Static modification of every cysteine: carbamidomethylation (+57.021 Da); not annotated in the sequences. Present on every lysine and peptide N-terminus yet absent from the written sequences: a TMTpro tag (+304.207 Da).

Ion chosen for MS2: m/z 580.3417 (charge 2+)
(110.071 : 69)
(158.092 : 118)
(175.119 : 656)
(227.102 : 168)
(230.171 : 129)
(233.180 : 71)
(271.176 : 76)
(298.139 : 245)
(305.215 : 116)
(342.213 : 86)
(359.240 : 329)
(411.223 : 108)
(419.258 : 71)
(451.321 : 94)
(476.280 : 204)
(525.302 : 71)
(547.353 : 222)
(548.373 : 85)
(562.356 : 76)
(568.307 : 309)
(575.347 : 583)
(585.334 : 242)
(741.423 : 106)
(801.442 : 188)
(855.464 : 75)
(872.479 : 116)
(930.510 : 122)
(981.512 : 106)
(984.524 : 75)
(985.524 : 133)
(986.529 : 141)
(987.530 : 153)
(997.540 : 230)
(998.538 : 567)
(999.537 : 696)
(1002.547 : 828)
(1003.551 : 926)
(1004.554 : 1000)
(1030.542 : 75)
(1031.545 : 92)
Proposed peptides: {"NGVPEALR": "near certain, 99%"}
Modifications: only the fixed ones | Calculated mass: 1158.6682 Da | Cleavages seen: 6 of 7 | Precursor neutral mass: 1158.669 Da | Order not fixed by the main ion series: P4-E5
Assigned peaks: y1-NH3 = 158.09, y1 = 175.12, y2-NH3 = 271.18, internal PEA = 298.14, whole tag = 305.22, y3-NH3 = 342.21, y3 = 359.24, internal PEAL = 411.22, b1 = 419.26, b2 = 476.28, a3 = 547.35, y5-NH3 = 568.31, b3 = 575.35, y5 = 585.33, y7 = 741.42, b5 = 801.44, b6 = 872.48

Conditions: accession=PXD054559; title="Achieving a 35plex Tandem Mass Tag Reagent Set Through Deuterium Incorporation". The sample derives from Homo sapiens. The protein sample was treated with trypsin for digestion. Acquired with HCD fragmentation.